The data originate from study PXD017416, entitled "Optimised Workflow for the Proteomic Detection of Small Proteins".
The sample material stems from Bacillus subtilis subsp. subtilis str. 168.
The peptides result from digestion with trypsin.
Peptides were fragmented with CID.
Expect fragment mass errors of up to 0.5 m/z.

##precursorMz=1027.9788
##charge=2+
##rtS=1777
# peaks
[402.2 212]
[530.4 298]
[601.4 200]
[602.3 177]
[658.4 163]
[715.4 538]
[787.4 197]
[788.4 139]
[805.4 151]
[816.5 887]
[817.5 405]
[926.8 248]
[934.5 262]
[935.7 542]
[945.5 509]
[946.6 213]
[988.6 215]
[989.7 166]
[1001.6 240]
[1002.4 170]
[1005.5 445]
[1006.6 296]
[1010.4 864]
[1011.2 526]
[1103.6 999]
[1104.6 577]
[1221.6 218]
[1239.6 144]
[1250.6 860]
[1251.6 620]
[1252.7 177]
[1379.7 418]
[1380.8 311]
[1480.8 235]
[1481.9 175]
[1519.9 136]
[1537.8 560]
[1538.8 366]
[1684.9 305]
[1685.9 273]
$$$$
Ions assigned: 402.2 [y3], 530.4 [y4], 601.4 [y5], 658.4 [b7-H2O], 715.4 [y6], 787.4 [b8-H2O], 805.4 [b8], 816.5 [y7], 817.5 [y7 M+1], 934.5 [b9-H2O], 935.7 [y17++], 945.5 [y8], 946.6 [y8 M+1], 1005.5 [b10-H2O], 1006.6 [b10-H2O M+1], 1103.6 [y10], 1104.6 [y10 M+1], 1221.6 [b12-H2O], 1239.6 [b12], 1250.6 [y11], 1251.6 [y11 M+1], 1379.7 [y12], 1380.8 [y12 M+1], 1480.8 [y13], 1481.9 [y13 M+1], 1519.9 [y14-H2O], 1537.8 [y14], 1538.8 [y14 M+1], 1684.9 [y15], 1685.9 [y15 M+1]
Proposed peptide: GQGQFGTEFASETNAQQVR
Assignment confidence: secure, 99%
Modifications: none
Calculated monoisotopic mass: 2053.9453 Da
Precursor error: -1.1 ppm
Protein match: Small, acid-soluble spore protein gamma-type (sspE, P07784)
Location: 25-43
Protein's organism: Bacillus subtilis
Termini: one end was not made by the enzyme
Order taken from the database: G1-Q2, G3-Q4, A10-S11, Q17-R19